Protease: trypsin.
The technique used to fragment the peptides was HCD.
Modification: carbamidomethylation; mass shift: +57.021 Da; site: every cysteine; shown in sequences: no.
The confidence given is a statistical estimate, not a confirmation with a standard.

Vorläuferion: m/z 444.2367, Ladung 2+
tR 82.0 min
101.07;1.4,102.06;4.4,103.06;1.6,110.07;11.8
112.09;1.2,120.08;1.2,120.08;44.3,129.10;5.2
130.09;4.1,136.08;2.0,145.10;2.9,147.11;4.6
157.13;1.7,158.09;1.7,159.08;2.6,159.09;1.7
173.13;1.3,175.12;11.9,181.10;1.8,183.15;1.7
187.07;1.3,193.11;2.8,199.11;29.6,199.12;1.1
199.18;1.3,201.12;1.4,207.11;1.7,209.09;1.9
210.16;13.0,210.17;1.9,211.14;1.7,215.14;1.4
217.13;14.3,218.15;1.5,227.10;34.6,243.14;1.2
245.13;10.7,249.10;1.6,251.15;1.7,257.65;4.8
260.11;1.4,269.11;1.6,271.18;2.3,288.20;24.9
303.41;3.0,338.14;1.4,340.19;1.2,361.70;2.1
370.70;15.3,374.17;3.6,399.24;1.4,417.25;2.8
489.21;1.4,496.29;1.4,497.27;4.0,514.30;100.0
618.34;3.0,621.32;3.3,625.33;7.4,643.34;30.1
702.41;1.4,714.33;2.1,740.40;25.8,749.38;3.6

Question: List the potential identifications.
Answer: FPEPELR
Est. probability: 99%
Also possible: none

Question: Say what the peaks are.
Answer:
immonium E: 102.06
immonium R-NH3: 112.09
immonium F: 120.08
y1-NH3: 158.09
y1: 175.12
int(PE-CO): 199.11
int(PE-H2O): 209.09
int(EL-CO): 215.14
a2: 217.13
int(PE): 227.10
int(EL): 243.14
b2: 245.13
y4++: 257.65
y2-NH3: 271.18
y2: 288.20
int(PEL): 340.19
y6-H2O++: 361.70
y6++: 370.70
b3: 374.17
y3-H2O: 399.24
y3: 417.25
y4-H2O: 496.29
y4-NH3: 497.27
y4: 514.30
y5-H2O: 625.33
y5: 643.34
y6: 740.40